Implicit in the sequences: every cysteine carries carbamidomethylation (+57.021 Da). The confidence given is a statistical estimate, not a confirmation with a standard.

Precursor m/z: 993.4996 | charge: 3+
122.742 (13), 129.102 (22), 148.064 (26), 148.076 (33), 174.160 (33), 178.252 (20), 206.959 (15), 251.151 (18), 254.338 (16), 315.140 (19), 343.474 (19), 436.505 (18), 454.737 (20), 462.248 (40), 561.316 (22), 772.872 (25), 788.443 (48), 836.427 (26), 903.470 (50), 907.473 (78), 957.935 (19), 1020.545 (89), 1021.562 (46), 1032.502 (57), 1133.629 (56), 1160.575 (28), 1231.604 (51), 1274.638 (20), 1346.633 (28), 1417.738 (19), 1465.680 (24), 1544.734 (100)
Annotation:
* 462.248 = y3
* 561.316 = y4
* 788.443 = y7
* 903.470 = y8
* 1032.502 = y9
* 1160.575 = y10
* 1231.604 = y11
* 1346.633 = y12
* 1544.734 = y14
* 772.872 = y14++
* 251.151 = b2
* 836.427 = b7
* 907.473 = b8
* 1020.545 = b9
* 1133.629 = b10
* 1417.738 = b13-NH3
ID: LHVQQTEALLAETPTDAQEDGAVVTWR (0.99)
Modifications: none
Mass error: -0.4 ppm
Backbone bonds with an ion: 14 of 26
Measured neutral mass: 2977.477 Da

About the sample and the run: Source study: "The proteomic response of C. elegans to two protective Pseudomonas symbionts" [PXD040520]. Origin (species): Caenorhabditis elegans. Recorded for this sample: material: whole body; genotype: wild type; treatment: Escherichia coli OP50 (control); time: 12 h post L4 (young adult); medium: peptone-free medium plates. The digestion used trypsin. MS instrument: Orbitrap Fusion Lumos | fragmentation: HCD.